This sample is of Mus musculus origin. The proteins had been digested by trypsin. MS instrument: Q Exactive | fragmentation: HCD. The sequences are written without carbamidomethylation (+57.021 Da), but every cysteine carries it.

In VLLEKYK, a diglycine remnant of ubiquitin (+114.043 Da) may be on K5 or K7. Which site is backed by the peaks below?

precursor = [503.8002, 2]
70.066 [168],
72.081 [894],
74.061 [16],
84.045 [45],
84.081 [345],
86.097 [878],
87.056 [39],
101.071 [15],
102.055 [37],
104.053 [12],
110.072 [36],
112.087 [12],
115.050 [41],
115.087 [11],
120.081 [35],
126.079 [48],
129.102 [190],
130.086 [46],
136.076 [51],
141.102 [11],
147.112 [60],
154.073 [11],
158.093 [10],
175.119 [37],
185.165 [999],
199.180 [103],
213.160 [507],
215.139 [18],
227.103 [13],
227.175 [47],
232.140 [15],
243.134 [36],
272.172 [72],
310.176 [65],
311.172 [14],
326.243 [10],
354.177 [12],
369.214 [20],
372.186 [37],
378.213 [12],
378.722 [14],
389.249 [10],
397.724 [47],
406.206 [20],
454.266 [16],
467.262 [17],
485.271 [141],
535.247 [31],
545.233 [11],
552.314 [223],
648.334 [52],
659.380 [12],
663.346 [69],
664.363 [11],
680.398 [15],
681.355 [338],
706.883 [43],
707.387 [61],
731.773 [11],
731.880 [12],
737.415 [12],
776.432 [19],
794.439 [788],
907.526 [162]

The modification lies on K5, hence VLLEK[+114.0429]YK. K5 fits y1 at 147.112 and y2 at 310.176; the alternative, K7, fails to.

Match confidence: very strong
Marked peaks: 72.081 immonium V, 84.045 immonium E-H2O, 84.081 immonium K-NH3, 86.097 immonium L/I, 102.055 immonium E, 129.102 y1-H2O, 130.086 y1-NH3, 136.076 immonium Y, 147.112 y1, 185.165 a2, 199.180 int(LL-CO), 213.160 b2, 215.139 int(LE-CO), 227.175 int(LL), 243.134 int(LE), 310.176 y2, 326.243 b3, 354.177 int(EK[+114.0429]-H2O), 372.186 int(EK[+114.0429]), 378.213 int(K[+114.0429]Y-CO), 397.724 y5++, 406.206 int(K[+114.0429]Y), 454.266 y6++, 467.262 int(LEK[+114.0429]-H2O), 485.271 int(LEK[+114.0429]), 535.247 int(EK[+114.0429]Y), 552.314 y3, 648.334 int(LEK[+114.0429]Y), 663.346 y4-H2O, 680.398 b5-NH3, 681.355 y4, 776.432 y5-H2O, 794.439 y5, 907.526 y6